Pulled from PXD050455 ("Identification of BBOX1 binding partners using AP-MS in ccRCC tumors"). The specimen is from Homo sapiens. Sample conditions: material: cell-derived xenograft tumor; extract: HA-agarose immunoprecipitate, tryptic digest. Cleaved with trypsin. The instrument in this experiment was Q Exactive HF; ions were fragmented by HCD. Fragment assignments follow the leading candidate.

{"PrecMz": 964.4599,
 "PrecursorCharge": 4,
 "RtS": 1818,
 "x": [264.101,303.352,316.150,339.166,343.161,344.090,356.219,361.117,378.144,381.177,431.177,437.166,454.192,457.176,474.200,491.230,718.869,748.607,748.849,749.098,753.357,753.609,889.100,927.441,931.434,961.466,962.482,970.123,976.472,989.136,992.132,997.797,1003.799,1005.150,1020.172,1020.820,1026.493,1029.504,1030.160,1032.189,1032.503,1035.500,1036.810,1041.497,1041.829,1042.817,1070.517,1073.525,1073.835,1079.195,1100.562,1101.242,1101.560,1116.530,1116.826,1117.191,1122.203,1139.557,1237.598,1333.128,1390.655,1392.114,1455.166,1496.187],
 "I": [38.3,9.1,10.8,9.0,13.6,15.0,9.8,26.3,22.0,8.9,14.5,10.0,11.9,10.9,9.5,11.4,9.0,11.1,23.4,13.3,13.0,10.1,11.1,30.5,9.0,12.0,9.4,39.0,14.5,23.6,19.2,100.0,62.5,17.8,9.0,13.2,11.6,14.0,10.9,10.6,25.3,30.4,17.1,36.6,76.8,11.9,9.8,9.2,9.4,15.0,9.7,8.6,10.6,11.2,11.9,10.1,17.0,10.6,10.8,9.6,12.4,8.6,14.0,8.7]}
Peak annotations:
y2: 264.10
b3: 316.15
internal-LLE: 356.22
y3-NH3: 361.12
y3: 378.14
b4: 431.18
y4-NH3: 474.20
y4: 491.23
b13(2+): 718.87
b23(3+): 889.10
b24(3+): 927.44
b17(2+): 961.47
b25(3+): 970.12
b26(3+): 1003.80
b9: 1029.50
b27(3+): 1041.50
b27(3+) 13C: 1041.83
b19(2+): 1070.52
b28(3+): 1079.20
b10: 1100.56
b10 13C: 1101.56
b29(3+): 1122.20
b11: 1237.60
b23(2+): 1333.13
b24(2+): 1390.66
b26-H2O(2+): 1496.19
Best hit: SIDDLEEKVAHAKEENLSMHQM[Oxidation]LDQTLLELNNM
Match probability: 0.70
Lower-ranked matches: SIDDLEEKVAHAKEENLSM[Oxidation]HQMLDQTLLELNNM 0.25
Positional isomers that this scan does not fully resolve.
Observed mass: 3853.810 Da